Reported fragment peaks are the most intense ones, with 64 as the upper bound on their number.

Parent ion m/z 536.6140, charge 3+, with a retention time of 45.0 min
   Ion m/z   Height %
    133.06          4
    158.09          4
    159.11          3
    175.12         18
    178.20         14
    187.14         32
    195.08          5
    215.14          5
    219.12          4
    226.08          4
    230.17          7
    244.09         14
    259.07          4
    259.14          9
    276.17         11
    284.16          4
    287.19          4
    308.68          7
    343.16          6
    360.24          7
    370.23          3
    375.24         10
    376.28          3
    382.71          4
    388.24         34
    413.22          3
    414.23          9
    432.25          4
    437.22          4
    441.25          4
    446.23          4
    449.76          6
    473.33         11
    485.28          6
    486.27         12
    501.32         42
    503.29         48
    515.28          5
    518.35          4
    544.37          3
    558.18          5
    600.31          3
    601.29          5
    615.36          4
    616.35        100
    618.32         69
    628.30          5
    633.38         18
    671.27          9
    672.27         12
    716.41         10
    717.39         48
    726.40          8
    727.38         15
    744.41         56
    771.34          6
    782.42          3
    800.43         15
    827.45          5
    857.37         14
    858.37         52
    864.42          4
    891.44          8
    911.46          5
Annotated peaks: 616.35: b4, 618.32: y5, 744.41: b5, 717.39: y6, 503.29: y4, 501.32: b3, 388.24: b2, 187.14: int TL-CO, 175.12: y1, 727.38: b5-NH3, 800.43: y7-CH4SO, 244.09: int DQ, 486.27: y4-NH3, 276.17: y2, 473.33: a3, 375.24: y3, 716.41: a5, 259.14: y2-NH3, 726.40: b5-H2O, 891.44: b6, 360.24: a2, 230.17: cleaved tag, 343.16: int VDQ, 485.28: y4-H2O, 215.14: int TL, 515.28: precursor-CH4SO(3+), 601.29: y5-NH3, 827.45: b6-CH4SO, 287.19: b1, 158.09: y1-NH3, 864.42: y7, 370.23: b2-H2O, 600.31: y5-H2O
Best candidate: (+229.16)-GTLDQM(+15.99)VDQVTR (99%)
PTMs: a TMT 6/10/11-plex tag on the N-terminus and oxidation on M6 | Formula: C63[13C]4H115N18[15N]O24S | Theoretical neutral mass: 1606.8188 Da | From protein: Kynurenine formamidase (Afmid, Q8K4H1) | Protein positions: 130-141 | Protein's organism: Mus musculus | Order taken from the database: none

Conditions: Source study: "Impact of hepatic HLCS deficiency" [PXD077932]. Species sampled: Mus musculus. Sample details: run type: fraction series; material: liver; genotype: Hlcs floxed; time: 24 h fasted; tmt mix: eGFP-injected control and iCre-injected Hlcs liver knockout; fraction: 24. Digestion: trypsin. Instrument: Orbitrap Fusion Lumos; fragmentation: HCD.